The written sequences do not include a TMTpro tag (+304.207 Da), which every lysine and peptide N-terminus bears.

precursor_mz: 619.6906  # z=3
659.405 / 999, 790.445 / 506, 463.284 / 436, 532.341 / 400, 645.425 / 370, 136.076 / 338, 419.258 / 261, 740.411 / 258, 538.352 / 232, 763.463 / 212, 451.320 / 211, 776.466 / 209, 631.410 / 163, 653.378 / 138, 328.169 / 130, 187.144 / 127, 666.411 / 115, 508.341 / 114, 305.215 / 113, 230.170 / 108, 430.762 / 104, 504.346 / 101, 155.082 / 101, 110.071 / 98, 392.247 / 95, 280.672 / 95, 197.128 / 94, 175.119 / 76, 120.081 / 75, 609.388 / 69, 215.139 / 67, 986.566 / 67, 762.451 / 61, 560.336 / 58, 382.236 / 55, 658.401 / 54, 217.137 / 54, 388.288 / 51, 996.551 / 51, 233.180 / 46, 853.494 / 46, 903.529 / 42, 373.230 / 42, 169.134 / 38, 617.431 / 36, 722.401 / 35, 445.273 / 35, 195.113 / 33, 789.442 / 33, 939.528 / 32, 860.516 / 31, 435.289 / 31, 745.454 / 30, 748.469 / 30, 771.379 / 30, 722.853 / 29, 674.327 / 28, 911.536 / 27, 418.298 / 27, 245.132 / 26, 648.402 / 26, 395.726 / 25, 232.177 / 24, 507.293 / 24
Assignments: 451.320 [y(1)], 538.352 [y(2)], 653.378 [y(3)], 740.411 [y(4)], 853.494 [y(5)], 392.247 [b(1)], 463.284 [b(2)], 560.336 [b(3)], 659.405 [b(4)], 790.445 [b(5)], 903.529 [b(6)], 722.401 [y(4)-H2O], 445.273 [b(2)-H2O], 986.566 [b(7)-H2O], 435.289 [a(2)], 532.341 [a(3)], 631.410 [a(4)], 762.451 [a(5)], 169.134 [internal-PV-CO], 187.144 [internal-LT-CO], 197.128 [internal-PV], 215.139 [internal-LT], 217.137 [internal-ML-CO], 245.132 [internal-ML], 328.169 [internal-PVM], 305.215 [whole tag]
First choice: SAPVMLTLSDSK - 0.99
PTMs: only the fixed ones; Elemental formula: C69[13C]14H143N15[15N]4O25S; Calculated mass: 1856.0574 Da; Error: -4.0 ppm; Backbone bonds with an ion: 11 of 11; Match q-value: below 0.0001; Source protein: Retinoblastoma-binding protein 5 (RBBP5, Q15291); Neutral mass: 1856.050 Da; Residues whose order the peaks leave open: none

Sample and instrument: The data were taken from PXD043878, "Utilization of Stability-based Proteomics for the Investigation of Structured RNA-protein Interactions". Organism: Homo sapiens. Recorded for this sample: strain: LNCaP; material: nuclear lysate. enzyme=trypsin. Peptides were fragmented with HCD and the spectra were recorded on Orbitrap Exploris 480.